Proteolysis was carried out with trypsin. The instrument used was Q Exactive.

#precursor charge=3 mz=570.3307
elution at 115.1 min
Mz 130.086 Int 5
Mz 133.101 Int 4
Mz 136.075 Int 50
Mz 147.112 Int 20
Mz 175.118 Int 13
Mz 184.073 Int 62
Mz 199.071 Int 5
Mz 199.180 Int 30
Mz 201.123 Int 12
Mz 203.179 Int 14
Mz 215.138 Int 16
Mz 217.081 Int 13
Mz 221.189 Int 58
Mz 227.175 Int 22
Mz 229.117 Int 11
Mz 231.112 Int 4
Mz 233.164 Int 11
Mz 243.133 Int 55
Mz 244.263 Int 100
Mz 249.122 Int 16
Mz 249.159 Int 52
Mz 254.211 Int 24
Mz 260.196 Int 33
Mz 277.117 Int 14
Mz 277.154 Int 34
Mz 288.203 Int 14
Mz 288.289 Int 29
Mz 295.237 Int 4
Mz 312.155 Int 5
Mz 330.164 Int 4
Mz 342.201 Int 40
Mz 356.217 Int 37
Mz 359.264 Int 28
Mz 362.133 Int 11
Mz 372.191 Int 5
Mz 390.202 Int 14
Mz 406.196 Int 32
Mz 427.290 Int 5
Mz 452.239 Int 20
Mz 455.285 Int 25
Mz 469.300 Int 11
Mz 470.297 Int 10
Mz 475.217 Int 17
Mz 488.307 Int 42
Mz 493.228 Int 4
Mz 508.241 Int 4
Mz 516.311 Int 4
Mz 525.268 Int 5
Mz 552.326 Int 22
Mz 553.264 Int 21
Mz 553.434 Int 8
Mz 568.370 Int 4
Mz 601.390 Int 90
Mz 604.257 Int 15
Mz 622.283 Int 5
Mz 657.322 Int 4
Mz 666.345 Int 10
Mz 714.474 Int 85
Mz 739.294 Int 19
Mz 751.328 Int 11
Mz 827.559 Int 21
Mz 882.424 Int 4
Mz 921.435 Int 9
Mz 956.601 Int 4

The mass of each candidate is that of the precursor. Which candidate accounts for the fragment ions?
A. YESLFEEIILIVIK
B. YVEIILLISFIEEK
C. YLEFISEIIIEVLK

Answer: C (YLEFISEIIIEVLK). Matching b and y ions: 4 for A, 1 for B and 13 for C.

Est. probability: 99%
Fragment matches: {"y1": 147.112, "y2": 260.196, "y3": 359.264, "y4": 488.307, "y5": 601.390, "y6": 714.474, "y7": 827.559, "y8": 956.601, "b2": 277.154, "b3": 406.196, "b4": 553.264, "b5": 666.345, "b7": 882.424, "y1-NH3": 130.086, "y4-H2O": 470.297, "a2": 249.159, "a4": 525.268, "int(ISE-H2O)": 312.155, "int(ISE)": 330.164, "int(IEV)": 342.201, "int(EII)": 356.217, "int(LEF-H2O)": 372.191, "int(LEF)": 390.202, "int(IIEV)": 455.285, "int(EIII)": 469.300, "imm. Y": 136.075}